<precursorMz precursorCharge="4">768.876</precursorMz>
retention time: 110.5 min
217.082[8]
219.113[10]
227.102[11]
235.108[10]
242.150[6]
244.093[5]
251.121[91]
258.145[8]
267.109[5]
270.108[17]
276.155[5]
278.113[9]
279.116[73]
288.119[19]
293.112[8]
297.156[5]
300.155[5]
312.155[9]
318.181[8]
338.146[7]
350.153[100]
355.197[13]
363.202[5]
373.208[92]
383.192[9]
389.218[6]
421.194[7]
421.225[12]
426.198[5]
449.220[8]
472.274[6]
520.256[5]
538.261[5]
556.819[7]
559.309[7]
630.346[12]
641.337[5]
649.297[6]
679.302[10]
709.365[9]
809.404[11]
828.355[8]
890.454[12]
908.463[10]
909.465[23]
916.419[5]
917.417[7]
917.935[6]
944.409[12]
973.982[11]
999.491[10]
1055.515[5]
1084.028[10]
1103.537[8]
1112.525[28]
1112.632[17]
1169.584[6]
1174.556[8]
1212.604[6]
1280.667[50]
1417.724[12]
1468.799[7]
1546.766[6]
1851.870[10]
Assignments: 276.155 y2; 373.208 y3; 472.274 y4; 559.309 y5; 630.346 y6; 999.491 y9; 1280.667 y12; 1417.724 y13; 709.365 y13²⁺; 1546.766 y14; 809.404 y15²⁺; 909.465 y17²⁺; 973.982 y18²⁺; 1055.515 y19²⁺; 1084.028 y20²⁺; 1212.604 y23²⁺; 279.116 b2; 350.153 b3; 449.220 b4; 520.256 b5; 649.297 b6; 258.145 y2-H2O; 355.197 y3-H2O; 1103.537 y21-H2O²⁺; 251.121 a2; 421.225 a4; 217.082 internal ES; 219.113 internal FA; 227.102 internal PE; 242.150 internal AVA; 267.109 internal EH; 270.108 internal AES-H2O; 278.113 internal GGY; 288.119 internal AES; 293.112 internal YE; 300.155 internal VAE; 318.181 internal FAV; 338.146 internal AEH; 389.218 internal FAVA
Candidates: {"MFAVAESLGGYESLAEHPAIMTHASVPEK": "very strong, 99%"}
Formula: C136H210N34O43S2
Monoisotopic mass: 3071.4732 Da
Cleavages seen: 19 of 28
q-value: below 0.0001
Observed mass: 3071.475 Da

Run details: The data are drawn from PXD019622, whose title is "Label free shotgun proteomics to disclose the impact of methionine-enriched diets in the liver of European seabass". The sample originates from Dicentrarchus labrax. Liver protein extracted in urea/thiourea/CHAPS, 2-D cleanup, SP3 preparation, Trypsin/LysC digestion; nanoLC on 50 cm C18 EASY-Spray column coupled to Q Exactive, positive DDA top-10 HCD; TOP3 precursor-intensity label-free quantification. Cleaved with trypsin. The spectra were recorded on Q Exactive.